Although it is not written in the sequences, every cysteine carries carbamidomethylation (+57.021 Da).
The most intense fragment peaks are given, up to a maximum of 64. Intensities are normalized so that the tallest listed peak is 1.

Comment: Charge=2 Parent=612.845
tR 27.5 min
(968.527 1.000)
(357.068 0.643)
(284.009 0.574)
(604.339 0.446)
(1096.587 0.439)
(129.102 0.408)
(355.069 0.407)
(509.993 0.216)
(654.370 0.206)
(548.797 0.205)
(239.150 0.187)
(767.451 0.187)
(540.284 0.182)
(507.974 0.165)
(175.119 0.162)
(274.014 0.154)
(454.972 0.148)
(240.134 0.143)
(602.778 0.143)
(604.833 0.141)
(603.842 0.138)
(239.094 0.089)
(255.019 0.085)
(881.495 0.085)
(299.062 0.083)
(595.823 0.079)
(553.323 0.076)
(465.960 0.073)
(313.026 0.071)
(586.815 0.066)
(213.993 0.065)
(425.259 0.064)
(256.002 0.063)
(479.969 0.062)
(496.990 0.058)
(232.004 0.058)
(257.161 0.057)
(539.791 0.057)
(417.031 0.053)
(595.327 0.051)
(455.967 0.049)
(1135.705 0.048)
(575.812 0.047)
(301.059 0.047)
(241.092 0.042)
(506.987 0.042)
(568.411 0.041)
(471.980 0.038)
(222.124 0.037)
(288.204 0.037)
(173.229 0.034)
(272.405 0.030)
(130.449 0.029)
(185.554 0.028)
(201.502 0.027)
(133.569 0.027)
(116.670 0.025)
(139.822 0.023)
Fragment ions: 175.12 y1+, 288.20 y2+, 425.26 y3+, 553.32 y4+, 654.37 y5+, 767.45 y6+, 881.50 y7+, 968.53 y8+, 1096.59 y9+, 548.80 y9++, 257.16 b2+, 539.79 y9-H2O++, 540.28 y9-NH3++, 239.15 b2-H2O+, 240.13 b2-NH3+, 603.84 precursor-H2O++
ID: KQSNLTQHLR
Posterior probability: 0.99
Other contenders: none close
Mods: none; Monoisotopic mass: 1223.6735 Da; Backbone bonds with an ion: 9 of 9

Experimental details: In terms of species, the sample is from Homo sapiens. The digestion used trypsin. Fragmented using HCD.